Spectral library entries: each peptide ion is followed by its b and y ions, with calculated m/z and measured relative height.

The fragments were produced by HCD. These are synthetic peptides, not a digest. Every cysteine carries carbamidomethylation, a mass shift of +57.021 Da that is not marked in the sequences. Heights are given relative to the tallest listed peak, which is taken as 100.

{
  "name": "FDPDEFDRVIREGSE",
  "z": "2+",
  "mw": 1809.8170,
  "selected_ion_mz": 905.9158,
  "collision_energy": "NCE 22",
  "mz": [148.060, 473.259, 577.258, 604.225, 604.307, 668.828, 695.841, 760.362, 774.868, 832.382, 832.389, 866.320, 945.511],
  "relInt": [1, 2, 1, 1, 1, 7, 1, 1, 100, 1, 1, 2, 2],
  "ann": ["y1+", "y8++", "y5+", "b5+", "y10++", "y11++", "b11++", "b12++", "y13++", "y14++", "b14++", "b7+", "y8+"]
}

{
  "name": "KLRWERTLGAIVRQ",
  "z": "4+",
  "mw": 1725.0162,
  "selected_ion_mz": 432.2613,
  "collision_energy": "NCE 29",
  "mz": [147.076, 201.627, 258.169, 293.687, 303.178, 324.191, 361.886, 380.893, 402.246, 404.572, 495.620, 507.314, 515.330, 527.323, 533.314, 542.325, 570.835, 571.836, 586.367, 606.354, 643.389, 662.896, 664.875, 756.473],
  "relInt": [4, 4, 9, 1, 23, 1, 1, 2, 100, 4, 7, 2, 19, 3, 99, 2, 12, 3, 2, 41, 2, 6, 2, 1],
  "ann": ["y1+", "y3++", "y4++", "y5++", "y2+", "b7+++", "b8+++", "b9+++", "y3+", "b10+++", "y12+++", "y9++", "y4+", "b13+++", "y13+++", "b8++", "b9++", "y10++", "y5+", "b10++", "y6+", "b11++", "y11++", "y7+"]
}

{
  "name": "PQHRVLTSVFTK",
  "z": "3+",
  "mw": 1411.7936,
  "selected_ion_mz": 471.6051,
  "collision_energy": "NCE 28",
  "mz": [147.113, 226.119, 248.160, 260.143, 309.677, 363.178, 366.219, 395.229, 416.743, 460.259, 494.297, 509.793, 519.279, 525.819, 581.329, 583.327, 594.348, 618.347, 633.851, 658.378, 682.377, 731.431, 795.461, 919.511, 1018.579],
  "relInt": [24, 23, 17, 7, 7, 2, 14, 8, 5, 25, 4, 17, 2, 9, 7, 16, 100, 5, 6, 54, 14, 3, 4, 4, 8],
  "ann": ["y1+", "b2+", "y2+", "b4++", "b5++", "b3+", "b6++", "y3+", "b7++", "b8++", "y4+", "b9++", "b4+", "y9++", "y5+", "b10++", "y10++", "b5+", "b11++", "y11++", "y6+", "b6+", "y7+", "b8+", "b9+"]
}

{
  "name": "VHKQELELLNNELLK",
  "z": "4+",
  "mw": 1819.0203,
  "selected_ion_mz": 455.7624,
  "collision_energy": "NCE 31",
  "mz": [147.113, 187.144, 237.135, 260.197, 311.669, 365.230, 368.211, 373.281, 432.732, 489.274, 493.288, 502.324, 545.816, 602.838, 616.366, 622.331, 659.859, 724.381, 730.409, 735.415, 864.457, 977.541],
  "relInt": [76, 2, 27, 63, 2, 3, 17, 42, 46, 100, 3, 18, 21, 16, 27, 7, 7, 8, 26, 13, 25, 12],
  "ann": ["y1+", "y3++", "b2+", "y2+", "b5++", "b3+", "b6++", "y3+", "b7++", "b8++", "b4+", "y4+", "b9++", "b10++", "y5+", "b5+", "b11++", "b12++", "y6+", "b6+", "b7+", "b8+"]
}

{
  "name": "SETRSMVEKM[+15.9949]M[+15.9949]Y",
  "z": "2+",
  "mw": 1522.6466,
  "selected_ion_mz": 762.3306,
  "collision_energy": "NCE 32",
  "mz": [182.081, 217.082, 329.117, 476.152, 598.276, 604.247, 654.293, 671.794, 692.303, 791.372, 920.414, 1048.509, 1195.545],
  "relInt": [8, 6, 26, 18, 18, 6, 20, 8, 10, 31, 67, 100, 16],
  "ann": ["y1+", "b2+", "y2+", "y3+", "b10++", "y4+", "y10++", "b11++", "b6+", "b7+", "b8+", "b9+", "b10+"]
}

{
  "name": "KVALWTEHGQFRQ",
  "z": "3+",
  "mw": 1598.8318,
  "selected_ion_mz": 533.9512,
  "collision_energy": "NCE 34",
  "mz": [147.076, 386.696, 501.741, 594.781, 635.326, 651.323, 686.841, 736.376, 772.385, 1002.475],
  "relInt": [100, 6, 5, 8, 10, 5, 11, 10, 10, 7],
  "ann": ["y1+", "y6++", "y8++", "y9++", "y5+", "y10++", "y11++", "y12++", "y6+", "y8+"]
}

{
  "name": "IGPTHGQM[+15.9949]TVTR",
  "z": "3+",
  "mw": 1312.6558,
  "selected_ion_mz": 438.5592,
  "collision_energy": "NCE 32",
  "mz": [171.113, 175.119, 276.167, 375.235, 376.192, 473.232, 476.283, 523.756, 572.282, 600.793, 623.318, 751.377, 808.398, 945.457, 1046.505],
  "relInt": [19, 48, 29, 25, 10, 66, 27, 17, 25, 100, 12, 13, 66, 17, 12],
  "ann": ["b2+", "y1+", "y2+", "y3+", "y6++", "y8++", "y4+", "y9++", "y10++", "y11++", "y5+", "y6+", "y7+", "y8+", "y9+"]
}